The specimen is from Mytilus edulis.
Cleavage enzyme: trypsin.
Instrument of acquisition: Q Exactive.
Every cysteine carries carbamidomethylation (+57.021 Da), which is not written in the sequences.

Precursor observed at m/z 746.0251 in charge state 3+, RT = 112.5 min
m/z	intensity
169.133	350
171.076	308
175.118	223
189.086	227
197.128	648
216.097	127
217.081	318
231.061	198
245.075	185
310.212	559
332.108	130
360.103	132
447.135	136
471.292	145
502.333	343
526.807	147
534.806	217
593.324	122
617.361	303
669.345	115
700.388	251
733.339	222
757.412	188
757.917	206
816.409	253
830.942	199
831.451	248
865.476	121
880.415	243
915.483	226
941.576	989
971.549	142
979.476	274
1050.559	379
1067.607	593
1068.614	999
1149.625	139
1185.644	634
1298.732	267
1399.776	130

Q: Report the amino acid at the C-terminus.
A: Arginine, symbol R.

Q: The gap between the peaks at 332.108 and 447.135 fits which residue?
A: The gap amounts to 115.027; the matching residue is aspartate (D) at residue mass 115.027.

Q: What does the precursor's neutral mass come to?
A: Computed: 2235.053 Da. Method: (m/z − 1.00728) × 3.

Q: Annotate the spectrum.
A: 175.12 = y1 +R | 502.33 = y4 +TIL | 617.36 = y5 +D | 941.58 = y8 +PVK | 471.29 = y8^2+ | 1185.64 = y10 +DE | 593.32 = y10^2+ | 1298.73 = y11 +L | 1399.78 = y12 +T | 700.39 = y12^2+ | 757.41 = y13^2+ +N | 830.94 = y14^2+ +F | 217.08 = b2 +TD | 332.11 = b3 +D | 447.14 = b4 +D | 526.81 = y9-H2O^2+ | 189.09 = a2 | 169.13 = internal-PV-CO | 197.13 = internal-PV | 216.10 = internal-NT | 231.06 = internal-DD | 245.08 = internal-DE | 360.10 = internal-DDE | 757.92 = y13^2+ isotope | 831.45 = y14^2+ isotope

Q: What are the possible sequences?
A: TDDDEFNTLDEPVKDTILR
Match confidence: 99%